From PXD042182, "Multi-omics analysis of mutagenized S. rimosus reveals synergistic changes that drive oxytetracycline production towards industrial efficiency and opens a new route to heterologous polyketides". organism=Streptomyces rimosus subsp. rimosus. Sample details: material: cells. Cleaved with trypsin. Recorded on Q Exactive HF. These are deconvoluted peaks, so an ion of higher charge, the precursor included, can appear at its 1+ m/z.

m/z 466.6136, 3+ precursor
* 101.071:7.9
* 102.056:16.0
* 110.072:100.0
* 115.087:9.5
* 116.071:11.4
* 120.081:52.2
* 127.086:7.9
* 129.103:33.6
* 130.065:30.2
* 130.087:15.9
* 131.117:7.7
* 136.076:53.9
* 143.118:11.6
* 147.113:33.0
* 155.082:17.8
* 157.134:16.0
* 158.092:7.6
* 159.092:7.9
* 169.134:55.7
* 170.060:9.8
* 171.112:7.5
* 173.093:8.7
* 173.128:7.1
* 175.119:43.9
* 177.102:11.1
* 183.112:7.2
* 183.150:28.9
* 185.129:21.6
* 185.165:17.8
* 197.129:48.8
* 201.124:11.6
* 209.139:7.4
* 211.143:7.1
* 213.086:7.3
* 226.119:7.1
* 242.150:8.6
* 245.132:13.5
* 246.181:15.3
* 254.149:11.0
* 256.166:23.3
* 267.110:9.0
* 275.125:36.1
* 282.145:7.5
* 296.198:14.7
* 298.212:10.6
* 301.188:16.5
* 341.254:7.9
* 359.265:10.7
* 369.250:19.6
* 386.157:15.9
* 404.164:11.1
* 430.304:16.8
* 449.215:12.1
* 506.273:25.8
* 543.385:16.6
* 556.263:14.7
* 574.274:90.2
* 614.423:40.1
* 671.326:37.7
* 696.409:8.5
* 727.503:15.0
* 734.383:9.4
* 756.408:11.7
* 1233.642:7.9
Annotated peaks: 147.113 is y1; 246.181 is y2; 359.265 is y3; 430.304 is y4; 543.385 is y5; 614.423 is y6; 727.503 is y7; 275.125 is b2; 404.164 is b3; 574.274 is b5; 671.326 is b6; 129.103 is y1-18; 130.087 is y1-17; 341.254 is y3-18; 386.157 is b3-18; 556.263 is b5-18; 256.166 is internal ALA; 298.212 is internal IAL; 369.250 is internal IALA; 102.056 is imm(E); 110.072 is imm(H)
Putative IDs:
#1 HHELGPIALALVK | secure, 99%
Share of listed intensity explained: 45%
Bonds covered: 10 of 12
Taxon: Streptomyces rimosus
Measured neutral mass: 1396.819 Da